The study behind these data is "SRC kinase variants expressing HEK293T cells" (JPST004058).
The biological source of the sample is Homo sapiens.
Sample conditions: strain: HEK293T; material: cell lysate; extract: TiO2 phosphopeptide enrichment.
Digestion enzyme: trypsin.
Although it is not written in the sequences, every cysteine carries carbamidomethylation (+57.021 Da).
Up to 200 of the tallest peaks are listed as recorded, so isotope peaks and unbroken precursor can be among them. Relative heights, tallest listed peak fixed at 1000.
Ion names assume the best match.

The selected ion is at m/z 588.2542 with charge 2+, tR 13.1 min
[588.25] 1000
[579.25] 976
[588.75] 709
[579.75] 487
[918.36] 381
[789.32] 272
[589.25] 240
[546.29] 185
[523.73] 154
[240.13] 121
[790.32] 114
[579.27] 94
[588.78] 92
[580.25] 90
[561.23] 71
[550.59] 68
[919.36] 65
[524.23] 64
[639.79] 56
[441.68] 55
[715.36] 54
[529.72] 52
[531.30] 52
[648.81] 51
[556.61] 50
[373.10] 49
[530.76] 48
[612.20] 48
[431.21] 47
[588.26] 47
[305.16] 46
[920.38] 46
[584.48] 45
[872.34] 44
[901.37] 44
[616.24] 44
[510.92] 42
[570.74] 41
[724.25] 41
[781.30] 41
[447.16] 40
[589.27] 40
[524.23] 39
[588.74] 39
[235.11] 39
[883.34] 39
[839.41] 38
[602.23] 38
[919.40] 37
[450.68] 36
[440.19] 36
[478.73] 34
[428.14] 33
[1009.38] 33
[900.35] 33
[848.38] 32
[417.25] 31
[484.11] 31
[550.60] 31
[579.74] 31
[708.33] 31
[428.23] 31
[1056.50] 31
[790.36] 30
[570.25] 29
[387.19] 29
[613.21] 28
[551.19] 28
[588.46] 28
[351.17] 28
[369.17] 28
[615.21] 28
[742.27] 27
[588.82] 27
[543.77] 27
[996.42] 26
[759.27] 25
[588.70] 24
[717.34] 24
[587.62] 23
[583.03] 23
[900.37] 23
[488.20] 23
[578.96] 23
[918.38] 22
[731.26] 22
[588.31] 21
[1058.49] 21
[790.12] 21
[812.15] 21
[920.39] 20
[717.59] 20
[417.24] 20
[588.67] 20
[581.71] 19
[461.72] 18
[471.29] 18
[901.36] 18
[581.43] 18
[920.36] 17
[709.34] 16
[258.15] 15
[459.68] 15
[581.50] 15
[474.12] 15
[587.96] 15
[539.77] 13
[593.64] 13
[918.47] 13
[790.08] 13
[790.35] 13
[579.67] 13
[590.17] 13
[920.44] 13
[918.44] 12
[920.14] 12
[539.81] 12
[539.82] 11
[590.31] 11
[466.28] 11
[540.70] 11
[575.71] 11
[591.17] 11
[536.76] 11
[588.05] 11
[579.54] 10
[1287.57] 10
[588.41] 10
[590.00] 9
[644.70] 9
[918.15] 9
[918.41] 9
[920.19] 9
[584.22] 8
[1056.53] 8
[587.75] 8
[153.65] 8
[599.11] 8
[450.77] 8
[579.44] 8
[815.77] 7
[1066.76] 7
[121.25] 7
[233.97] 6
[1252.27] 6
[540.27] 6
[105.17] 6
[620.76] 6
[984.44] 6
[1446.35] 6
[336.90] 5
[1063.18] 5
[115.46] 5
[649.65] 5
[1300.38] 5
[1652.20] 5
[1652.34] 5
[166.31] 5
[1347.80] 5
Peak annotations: 417.25 (y3) | 546.29 (y4) | 789.32 (y5) | 918.36 (y6) | 459.68 (y6^2) | 523.73 (y7^2) | 387.19 (b3) | 759.27 (b5) | 872.34 (b6) | 900.35 (y6-H2O) | 450.68 (y6-H2O^2) | 240.13 (b2-H2O) | 612.20 (b4-H2O) | 731.26 (a5) | 579.25 (prec-H2O^2) | 579.74 (prec-NH3^2) | 588.25 (prec^2) | 615.21 (int. EY[Phospho]EI) | 524.23 (y7^2 iso1) | 790.32 (y5 iso1) | 901.36 (y6-H2O iso1)
Best candidate: EKEY[Phospho]EIER (99%)
Formula: C47H75N12O21P
Precursor mass error: +2.6 ppm
Intensity explained: 43%
Organism: Homo sapiens
Stretches of unproven order: E7-R8